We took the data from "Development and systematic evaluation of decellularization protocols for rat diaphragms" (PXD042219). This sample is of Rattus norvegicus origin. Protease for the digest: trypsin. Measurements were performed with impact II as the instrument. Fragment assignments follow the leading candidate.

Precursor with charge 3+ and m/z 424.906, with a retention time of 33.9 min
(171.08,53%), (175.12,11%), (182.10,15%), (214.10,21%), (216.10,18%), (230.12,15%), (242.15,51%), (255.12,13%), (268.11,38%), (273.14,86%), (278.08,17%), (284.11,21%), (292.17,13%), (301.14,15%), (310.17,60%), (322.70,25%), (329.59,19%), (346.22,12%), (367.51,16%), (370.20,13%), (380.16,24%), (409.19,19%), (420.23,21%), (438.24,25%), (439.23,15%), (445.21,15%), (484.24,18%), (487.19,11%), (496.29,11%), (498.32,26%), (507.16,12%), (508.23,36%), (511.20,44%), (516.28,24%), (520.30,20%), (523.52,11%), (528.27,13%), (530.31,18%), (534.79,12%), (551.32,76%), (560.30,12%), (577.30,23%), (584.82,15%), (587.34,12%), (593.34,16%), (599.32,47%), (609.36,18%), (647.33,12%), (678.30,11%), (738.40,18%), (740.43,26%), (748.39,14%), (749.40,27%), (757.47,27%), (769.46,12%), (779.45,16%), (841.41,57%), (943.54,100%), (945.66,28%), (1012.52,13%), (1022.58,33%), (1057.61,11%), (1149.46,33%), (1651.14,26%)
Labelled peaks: 175.12: y1, 322.70: y5^2, 757.47: y6, 1057.61: y9, 593.34: y10^2, 216.10: b2, 498.32: y4-NH3, 740.43: y6-NH3, 520.30: y9-H2O^2, 584.82: y10-NH3^2
Candidate sequences:
* SQNSVLEAIRR	very likely
Share of listed intensity explained: 12% | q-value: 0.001 | Order not fixed by the main ion series: N3-V5, E7-R10